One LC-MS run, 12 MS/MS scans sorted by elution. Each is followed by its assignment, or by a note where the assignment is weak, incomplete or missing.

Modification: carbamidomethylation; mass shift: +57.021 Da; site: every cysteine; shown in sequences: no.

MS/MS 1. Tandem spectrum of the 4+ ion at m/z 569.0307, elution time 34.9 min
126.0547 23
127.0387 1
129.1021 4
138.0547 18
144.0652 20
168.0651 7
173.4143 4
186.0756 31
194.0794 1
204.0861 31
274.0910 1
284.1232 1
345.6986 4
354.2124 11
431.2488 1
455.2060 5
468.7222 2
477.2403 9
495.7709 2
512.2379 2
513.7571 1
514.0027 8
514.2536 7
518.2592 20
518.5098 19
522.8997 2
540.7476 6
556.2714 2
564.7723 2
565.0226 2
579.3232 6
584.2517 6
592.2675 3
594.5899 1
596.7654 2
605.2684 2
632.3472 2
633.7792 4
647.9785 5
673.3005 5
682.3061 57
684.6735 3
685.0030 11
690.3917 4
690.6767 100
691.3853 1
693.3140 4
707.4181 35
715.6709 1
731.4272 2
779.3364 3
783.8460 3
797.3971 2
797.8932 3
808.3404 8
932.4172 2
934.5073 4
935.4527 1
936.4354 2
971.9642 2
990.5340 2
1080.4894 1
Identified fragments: HexNAc fragment oxonium = 138.0547 | HexNAc fragment oxonium = 144.0652 | HexNAc-2H2O oxonium = 168.0651 | HexNAc-H2O oxonium = 186.0756 | HexNAc oxonium = 204.0861 | int. PGE = 284.1232 | b6-NH3²⁺ = 345.6986 | b6²⁺ = 354.2124 | b8²⁺ = 431.2488 | y14³⁺ = 455.2060 | y9²⁺ = 468.7222 | y5 = 477.2403 | b9²⁺ = 495.7709 | y10²⁺ = 512.2379 | Y0⁴⁺ = 518.2592 | Y0⁴⁺ 13C = 518.5098 | y11²⁺ = 540.7476 | int. PGEGSK = 556.2714 | int. PRPLD = 579.3232 | y6 = 592.2675 | y12²⁺ = 605.2684 | y13²⁺ = 633.7792 | y19³⁺ = 647.9785 | y14-H2O²⁺ = 673.3005 | y14²⁺ = 682.3061 | b6-NH3 = 690.3917 | Y0³⁺ = 690.6767 | y7 = 693.3140 | b6 = 707.4181 | b15²⁺ = 797.3971 | b15²⁺ 13C = 797.8932 | y8 = 808.3404 | y9 = 936.4354 | b9 = 990.5340 | y11 = 1080.4894
Ranking:
* KPRPLDPGEGSKDTDSSAGR with O-linked sugar of composition HexNAc1 (+203.079 Da) (unlocalised) | probable

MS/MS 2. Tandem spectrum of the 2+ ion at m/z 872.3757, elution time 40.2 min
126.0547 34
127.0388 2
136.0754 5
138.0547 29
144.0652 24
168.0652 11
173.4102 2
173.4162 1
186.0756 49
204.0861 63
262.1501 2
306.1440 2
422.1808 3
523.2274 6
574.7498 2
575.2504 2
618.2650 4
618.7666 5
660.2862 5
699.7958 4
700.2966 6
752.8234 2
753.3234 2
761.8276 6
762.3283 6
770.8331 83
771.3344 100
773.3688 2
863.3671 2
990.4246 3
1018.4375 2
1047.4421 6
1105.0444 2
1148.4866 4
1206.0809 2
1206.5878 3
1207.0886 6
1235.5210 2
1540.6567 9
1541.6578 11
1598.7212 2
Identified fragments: Y immonium = 136.0754 | HexNAc fragment oxonium = 138.0547 | HexNAc fragment oxonium = 144.0652 | HexNAc-2H2O oxonium = 168.0652 | HexNAc-H2O oxonium = 186.0756 | HexNAc oxonium = 204.0861 | y2 = 262.1501 | b3 = 306.1440 | y3 = 422.1808 | y4 = 523.2274 | y10²⁺ = 574.7498 | y10²⁺ 13C = 575.2504 | y11²⁺ = 618.2650 | y11²⁺ 13C = 618.7666 | y5 = 660.2862 | y12²⁺ = 699.7958 | y12²⁺ 13C = 700.2966 | Y0²⁺ = 770.8331 | Y0²⁺ 13C = 771.3344 | y6 = 773.3688 | b9-H2O = 863.3671 | y8 = 990.4246 | b10 = 1018.4375 | y9 = 1047.4421 | y10 = 1148.4866 | y11 = 1235.5210 | Y0 = 1540.6567 | Y0 13C = 1541.6578
Ranking:
* AAYSTGGCLHTCSR with O-linked sugar of composition HexNAc1 (+203.079 Da); the site is not settled | probable

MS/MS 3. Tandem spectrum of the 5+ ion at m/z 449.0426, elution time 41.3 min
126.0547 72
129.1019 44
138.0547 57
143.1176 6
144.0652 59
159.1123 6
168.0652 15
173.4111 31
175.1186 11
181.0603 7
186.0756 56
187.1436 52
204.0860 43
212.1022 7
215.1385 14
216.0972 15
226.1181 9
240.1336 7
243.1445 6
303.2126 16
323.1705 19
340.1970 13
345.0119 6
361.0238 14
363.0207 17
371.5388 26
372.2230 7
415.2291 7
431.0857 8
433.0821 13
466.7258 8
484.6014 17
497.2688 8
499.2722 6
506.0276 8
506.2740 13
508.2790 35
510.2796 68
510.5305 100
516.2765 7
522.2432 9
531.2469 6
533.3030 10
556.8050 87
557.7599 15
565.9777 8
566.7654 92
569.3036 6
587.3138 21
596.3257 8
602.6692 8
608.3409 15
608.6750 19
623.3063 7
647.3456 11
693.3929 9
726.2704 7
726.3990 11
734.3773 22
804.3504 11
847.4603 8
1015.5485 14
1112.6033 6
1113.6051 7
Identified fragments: HexNAc fragment oxonium = 138.0547 | HexNAc fragment oxonium = 144.0652 | HexNAc-2H2O oxonium = 168.0652 | y1 = 175.1186 | HexNAc-H2O oxonium = 186.0756 | HexNAc oxonium = 204.0860 | int. PN = 212.1022 | b2 = 216.0972 | int. NK = 243.1445 | y2 = 303.2126 | int. PNK = 340.1970 | y10³⁺ = 371.5388 | int. KATA = 372.2230 | b4 = 415.2291 | y13³⁺ = 484.6014 | y9-H2O²⁺ = 499.2722 | y9²⁺ = 508.2790 | Y0⁴⁺ = 510.2796 | Y0⁴⁺ 13C = 510.5305 | b5 = 516.2765 | y4 = 533.3030 | y10²⁺ = 556.8050 | b6-H2O = 569.3036 | b6 = 587.3138 | b12²⁺ = 596.3257 | y17³⁺ = 608.3409 | y17³⁺ 13C = 608.6750 | y5 = 647.3456 | y13²⁺ = 726.3990 | y6 = 734.3773 | y7 = 847.4603 | y9 = 1015.5485 | y10 = 1112.6033 | y10 13C = 1113.6051
Ranking:
* SQKATAPNKPPALSNTEKR + O-linked sugar of composition HexNAc1 (+203.079 Da) (site open) | probable

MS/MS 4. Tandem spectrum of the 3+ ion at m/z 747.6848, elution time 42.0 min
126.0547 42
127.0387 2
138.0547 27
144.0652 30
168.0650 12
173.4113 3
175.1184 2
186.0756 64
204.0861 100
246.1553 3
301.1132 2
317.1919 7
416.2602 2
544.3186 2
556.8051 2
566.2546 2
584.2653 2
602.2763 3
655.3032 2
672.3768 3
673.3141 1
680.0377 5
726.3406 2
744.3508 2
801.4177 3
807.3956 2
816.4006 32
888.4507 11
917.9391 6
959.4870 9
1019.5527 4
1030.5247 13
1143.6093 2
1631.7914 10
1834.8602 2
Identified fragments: HexNAc fragment oxonium = 138.0547 | HexNAc fragment oxonium = 144.0652 | HexNAc-2H2O oxonium = 168.0650 | y1 = 175.1184 | HexNAc-H2O oxonium = 186.0756 | HexNAc oxonium = 204.0861 | y2 = 246.1553 | b3 = 301.1132 | y3 = 317.1919 | y4 = 416.2602 | y5 = 544.3186 | b6-H2O = 584.2653 | b6 = 602.2763 | b7-H2O = 655.3032 | y6 = 672.3768 | b7 = 673.3141 | b8-H2O = 726.3406 | b8 = 744.3508 | y7 = 801.4177 | Y0²⁺ = 816.4006 | y8 = 888.4507 | Y1²⁺ = 917.9391 | y9 = 959.4870 | y10 = 1030.5247 | y11 = 1143.6093 | Y0 = 1631.7914 | Y1 = 1834.8602
Ranking:
* GQDSTIAASEQQVAAR, carrying O-linked sugar of composition HexNAc3 (+609.238 Da) at an undetermined site | probable

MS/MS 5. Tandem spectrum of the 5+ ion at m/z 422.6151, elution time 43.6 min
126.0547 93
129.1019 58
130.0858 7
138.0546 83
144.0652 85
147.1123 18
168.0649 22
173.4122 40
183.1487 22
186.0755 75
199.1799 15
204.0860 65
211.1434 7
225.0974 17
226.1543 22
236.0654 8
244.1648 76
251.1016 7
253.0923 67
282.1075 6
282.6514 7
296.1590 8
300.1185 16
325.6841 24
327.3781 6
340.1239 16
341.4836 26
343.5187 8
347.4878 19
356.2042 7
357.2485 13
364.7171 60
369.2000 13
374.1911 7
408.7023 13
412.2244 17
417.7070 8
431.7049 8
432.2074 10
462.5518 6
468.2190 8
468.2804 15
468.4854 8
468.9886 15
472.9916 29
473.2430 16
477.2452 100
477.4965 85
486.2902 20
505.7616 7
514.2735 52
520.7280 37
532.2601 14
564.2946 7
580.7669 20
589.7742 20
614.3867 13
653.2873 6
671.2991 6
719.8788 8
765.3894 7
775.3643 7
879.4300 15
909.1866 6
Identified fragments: y1-H2O = 129.1019 | y1-NH3 = 130.0858 | HexNAc fragment oxonium = 138.0546 | HexNAc fragment oxonium = 144.0652 | y1 = 147.1123 | HexNAc-2H2O oxonium = 168.0649 | int. PI-CO = 183.1487 | HexNAc-H2O oxonium = 186.0755 | HexNAc oxonium = 204.0860 | int. PI = 211.1434 | a2 = 225.0974 | y2-H2O = 226.1543 | y2 = 244.1648 | b2 = 253.0923 | int. PSD-H2O = 282.1075 | int. PSD = 300.1185 | b3 = 340.1239 | y6-NH3²⁺ = 356.2042 | y3 = 357.2485 | y6²⁺ = 364.7171 | b7-H2O²⁺ = 374.1911 | b8-NH3²⁺ = 431.7049 | b4 = 468.2190 | y4-H2O = 468.2804 | Y0⁴⁺ = 477.2452 | Y0⁴⁺ 13C = 477.4965 | y4 = 486.2902 | y9-NH3²⁺ = 505.7616 | y9²⁺ = 514.2735 | b10²⁺ = 532.2601 | b11-H2O²⁺ = 580.7669 | b11²⁺ = 589.7742 | y5 = 614.3867 | int. PSDNKE = 671.2991 | y13²⁺ = 719.8788 | b7 = 765.3894 | b14²⁺ = 775.3643 | b8 = 879.4300
Ranking:
* DHSKPISNPSDNKELPK plus O-linked sugar of composition HexNAc1 (+203.079 Da), site not determined | probable

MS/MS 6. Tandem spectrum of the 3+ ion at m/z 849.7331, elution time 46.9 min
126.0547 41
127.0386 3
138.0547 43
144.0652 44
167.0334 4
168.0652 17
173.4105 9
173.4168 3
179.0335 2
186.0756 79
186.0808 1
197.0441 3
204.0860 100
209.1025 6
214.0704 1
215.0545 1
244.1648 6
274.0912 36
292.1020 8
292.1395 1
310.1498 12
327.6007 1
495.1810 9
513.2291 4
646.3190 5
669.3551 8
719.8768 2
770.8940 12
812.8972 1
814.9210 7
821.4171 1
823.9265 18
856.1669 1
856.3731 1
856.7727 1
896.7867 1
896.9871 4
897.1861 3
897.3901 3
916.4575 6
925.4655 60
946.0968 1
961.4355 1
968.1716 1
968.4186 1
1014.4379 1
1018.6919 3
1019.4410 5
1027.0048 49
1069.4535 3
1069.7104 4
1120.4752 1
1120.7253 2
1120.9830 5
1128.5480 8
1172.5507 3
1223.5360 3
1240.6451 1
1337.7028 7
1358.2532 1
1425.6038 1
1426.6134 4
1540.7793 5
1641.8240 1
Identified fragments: no assignments
Ranking: none found

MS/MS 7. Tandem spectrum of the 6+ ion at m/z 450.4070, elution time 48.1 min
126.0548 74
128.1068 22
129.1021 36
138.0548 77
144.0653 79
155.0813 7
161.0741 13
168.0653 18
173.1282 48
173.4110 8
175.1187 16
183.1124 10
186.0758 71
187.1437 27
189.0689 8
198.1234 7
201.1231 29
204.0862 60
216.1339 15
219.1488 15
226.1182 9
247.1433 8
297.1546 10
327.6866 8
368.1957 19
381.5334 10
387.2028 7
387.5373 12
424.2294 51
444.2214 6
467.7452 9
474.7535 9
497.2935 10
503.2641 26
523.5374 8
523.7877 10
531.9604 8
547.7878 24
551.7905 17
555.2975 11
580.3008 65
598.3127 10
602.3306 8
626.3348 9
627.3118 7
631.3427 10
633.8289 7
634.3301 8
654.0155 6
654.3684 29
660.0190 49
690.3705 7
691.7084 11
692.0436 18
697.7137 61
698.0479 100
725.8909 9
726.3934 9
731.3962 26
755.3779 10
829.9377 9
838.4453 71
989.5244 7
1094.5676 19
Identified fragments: no assignments
Ranking: no reliable match

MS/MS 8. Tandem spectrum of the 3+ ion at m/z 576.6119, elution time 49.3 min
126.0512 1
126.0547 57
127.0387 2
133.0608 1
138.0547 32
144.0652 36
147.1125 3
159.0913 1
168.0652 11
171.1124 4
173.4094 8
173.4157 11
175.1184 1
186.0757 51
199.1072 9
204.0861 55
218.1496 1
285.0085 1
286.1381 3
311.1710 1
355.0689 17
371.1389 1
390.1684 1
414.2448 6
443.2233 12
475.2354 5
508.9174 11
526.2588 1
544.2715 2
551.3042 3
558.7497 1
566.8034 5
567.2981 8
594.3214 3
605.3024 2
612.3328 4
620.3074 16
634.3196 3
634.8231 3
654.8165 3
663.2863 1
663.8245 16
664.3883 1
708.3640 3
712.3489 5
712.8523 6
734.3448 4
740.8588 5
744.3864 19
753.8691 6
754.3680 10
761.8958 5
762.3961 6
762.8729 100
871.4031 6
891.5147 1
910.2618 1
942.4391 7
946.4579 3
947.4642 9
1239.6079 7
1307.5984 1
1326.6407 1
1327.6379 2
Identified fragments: HexNAc fragment oxonium = 138.0547 | HexNAc fragment oxonium = 144.0652 | y1 = 147.1125 | W immonium = 159.0913 | HexNAc-2H2O oxonium = 168.0652 | a2 = 171.1124 | HexNAc-H2O oxonium = 186.0757 | b2 = 199.1072 | HexNAc oxonium = 204.0861 | y2 = 218.1496 | b3 = 286.1381 | y13³⁺ = 475.2354 | Y0³⁺ = 508.9174 | y5 = 605.3024 | y11²⁺ = 620.3074 | y12-H2O²⁺ = 654.8165 | y12²⁺ = 663.8245 | y13²⁺ = 712.3489 | y13²⁺ 13C = 712.8523 | y6 = 734.3448 | Y0²⁺ = 762.8729 | y7 = 871.4031 | y8 = 942.4391 | y11 = 1239.6079 | b12 = 1307.5984 | y12 = 1326.6407 | y12 13C = 1327.6379
Ranking:
* TPSPTVAHESNWAK plus O-linked sugar of composition HexNAc1 (+203.079 Da), site not determined | probable

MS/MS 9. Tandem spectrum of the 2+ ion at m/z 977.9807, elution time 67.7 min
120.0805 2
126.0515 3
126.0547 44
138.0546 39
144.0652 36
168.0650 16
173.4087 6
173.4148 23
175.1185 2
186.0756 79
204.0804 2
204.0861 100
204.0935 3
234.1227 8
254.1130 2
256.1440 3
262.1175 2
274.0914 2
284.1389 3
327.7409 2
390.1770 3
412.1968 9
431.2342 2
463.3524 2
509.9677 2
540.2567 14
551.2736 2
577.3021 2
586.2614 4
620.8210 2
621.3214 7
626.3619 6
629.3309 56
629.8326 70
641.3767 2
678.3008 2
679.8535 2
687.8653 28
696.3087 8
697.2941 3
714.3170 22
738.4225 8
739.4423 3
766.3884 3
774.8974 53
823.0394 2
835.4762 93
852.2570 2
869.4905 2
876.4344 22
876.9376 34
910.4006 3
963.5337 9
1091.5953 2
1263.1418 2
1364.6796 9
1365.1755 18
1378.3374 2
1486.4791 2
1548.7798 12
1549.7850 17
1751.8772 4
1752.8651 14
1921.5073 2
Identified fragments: HexNAc fragment oxonium = 138.0546 | HexNAc fragment oxonium = 144.0652 | HexNAc-2H2O oxonium = 168.0650 | y1 = 175.1185 | HexNAc-H2O oxonium = 186.0756 | HexNAc oxonium = 204.0861 | b3-H2O = 254.1130 | int. PW-CO = 256.1440 | int. PW = 284.1389 | int. PWQ = 412.1968 | y3 = 431.2342 | int. PWQQ = 540.2567 | b5 = 586.2614 | y5 = 641.3767 | y11²⁺ = 687.8653 | b6-H2O = 696.3087 | b6-NH3 = 697.2941 | b6 = 714.3170 | y6 = 738.4225 | Y0²⁺ = 774.8974 | y7 = 835.4762 | Y1²⁺ = 876.4344 | Y1²⁺ 13C = 876.9376 | y8 = 963.5337 | y9 = 1091.5953 | Y0 = 1548.7798 | Y0 13C = 1549.7850 | Y1 = 1751.8772
Ranking:
* SSPWQQPPPLQQR with O-linked sugar of composition HexNAc2 (+406.159 Da) (unlocalised) | probable

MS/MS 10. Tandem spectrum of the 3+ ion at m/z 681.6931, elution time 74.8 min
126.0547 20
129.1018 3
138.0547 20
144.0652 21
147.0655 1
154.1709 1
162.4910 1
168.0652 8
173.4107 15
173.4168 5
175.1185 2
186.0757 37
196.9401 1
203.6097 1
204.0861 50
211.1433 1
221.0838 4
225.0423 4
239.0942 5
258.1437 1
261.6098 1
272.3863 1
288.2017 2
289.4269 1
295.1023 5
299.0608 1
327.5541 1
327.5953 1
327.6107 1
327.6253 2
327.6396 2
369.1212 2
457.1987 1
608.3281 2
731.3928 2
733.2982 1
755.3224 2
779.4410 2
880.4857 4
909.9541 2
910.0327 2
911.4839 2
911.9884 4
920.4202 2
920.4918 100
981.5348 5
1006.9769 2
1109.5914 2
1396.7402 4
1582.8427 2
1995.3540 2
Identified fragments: HexNAc fragment oxonium = 138.0547 | HexNAc fragment oxonium = 144.0652 | HexNAc-2H2O oxonium = 168.0652 | y1 = 175.1185 | HexNAc-H2O oxonium = 186.0757 | HexNAc oxonium = 204.0861 | b2 = 258.1437 | y2 = 288.2017 | b7 = 731.3928 | y6 = 779.4410 | y7 = 880.4857 | Y0²⁺ = 920.4918 | y8 = 981.5348 | y9 = 1109.5914 | y12 = 1396.7402 | y14 = 1582.8427
Ranking:
* KESVSSLQTTSQYLIR with O-linked sugar of composition HexNAc1 (+203.079 Da); the site is not settled | probable

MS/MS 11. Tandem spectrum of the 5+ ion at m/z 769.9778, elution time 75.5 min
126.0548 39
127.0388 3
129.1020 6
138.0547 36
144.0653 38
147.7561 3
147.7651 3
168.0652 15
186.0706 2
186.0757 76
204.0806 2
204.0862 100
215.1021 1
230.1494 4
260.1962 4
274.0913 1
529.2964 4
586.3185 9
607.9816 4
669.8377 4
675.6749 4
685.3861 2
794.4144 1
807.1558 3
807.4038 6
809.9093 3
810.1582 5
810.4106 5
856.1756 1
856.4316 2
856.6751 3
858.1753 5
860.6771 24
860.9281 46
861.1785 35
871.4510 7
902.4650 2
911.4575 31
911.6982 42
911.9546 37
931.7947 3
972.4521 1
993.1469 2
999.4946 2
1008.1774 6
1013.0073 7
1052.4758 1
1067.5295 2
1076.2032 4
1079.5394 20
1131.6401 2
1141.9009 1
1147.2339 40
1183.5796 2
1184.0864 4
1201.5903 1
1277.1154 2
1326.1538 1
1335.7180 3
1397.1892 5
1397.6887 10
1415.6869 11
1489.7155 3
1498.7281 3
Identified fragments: no assignments
Ranking: unidentified

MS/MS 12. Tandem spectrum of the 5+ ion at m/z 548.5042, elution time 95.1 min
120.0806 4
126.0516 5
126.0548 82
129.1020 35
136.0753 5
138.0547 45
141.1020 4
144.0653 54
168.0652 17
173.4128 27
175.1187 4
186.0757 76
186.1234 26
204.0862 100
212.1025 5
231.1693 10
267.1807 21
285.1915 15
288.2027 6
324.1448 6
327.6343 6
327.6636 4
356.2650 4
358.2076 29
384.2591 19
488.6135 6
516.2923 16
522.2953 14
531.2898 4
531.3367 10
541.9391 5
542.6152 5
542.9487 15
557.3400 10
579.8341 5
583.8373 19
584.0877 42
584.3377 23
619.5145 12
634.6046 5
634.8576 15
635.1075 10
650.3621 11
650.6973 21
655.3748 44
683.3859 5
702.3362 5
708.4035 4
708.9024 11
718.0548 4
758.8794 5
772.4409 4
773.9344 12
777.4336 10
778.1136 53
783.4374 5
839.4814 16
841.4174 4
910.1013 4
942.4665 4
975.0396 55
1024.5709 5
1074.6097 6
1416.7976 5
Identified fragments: y1-H2O = 129.1020 | HexNAc fragment oxonium = 138.0547 | HexNAc fragment oxonium = 144.0653 | HexNAc-2H2O oxonium = 168.0652 | HexNAc-H2O oxonium = 186.0757 | b2 = 186.1234 | HexNAc oxonium = 204.0862 | int. PN = 212.1025 | b3-H2O = 267.1807 | b3 = 285.1915 | int. WH = 324.1448 | a4 = 356.2650 | y3 = 358.2076 | b4 = 384.2591 | b13³⁺ = 488.6135 | b14³⁺ = 522.2953 | Y0⁴⁺ = 583.8373 | Y0⁴⁺ 13C = 584.0877 | Y0⁴⁺ 13C2 = 584.3377 | Y1⁴⁺ = 634.6046 | Y1⁴⁺ 13C = 634.8576 | Y1⁴⁺ 13C2 = 635.1075 | y17³⁺ = 650.3621 | y17³⁺ 13C = 650.6973 | y6 = 655.3748 | y18³⁺ = 683.3859 | y13²⁺ = 708.4035 | b14-H2O²⁺ = 773.9344 | Y0³⁺ = 778.1136 | b15²⁺ = 839.4814 | y17²⁺ = 975.0396 | y18²⁺ = 1024.5709
Ranking:
* GKVVPLWHPAHLQTLPVTPNK plus O-linked sugar of composition HexNAc2 (+406.159 Da), site not determined | probable

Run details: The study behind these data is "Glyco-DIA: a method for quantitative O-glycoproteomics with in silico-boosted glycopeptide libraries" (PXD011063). The sample under study is from Homo sapiens. Serum digested with trypsin after RapiGest, reduction and alkylation; C18 cleanup; neuraminidase desialylation; Jacalin lectin weak affinity chromatography for T/Tn glycopeptides; high-pH fractionation; Orbitrap Fusion HCD DDA. The sample: material: cells; extract: tryptic digest, VVA lectin enrichment (Tn glycopeptides). Proteins were cut into peptides with trypsin. The measurements used Orbitrap Fusion as the mass spectrometer and HCD for fragmentation.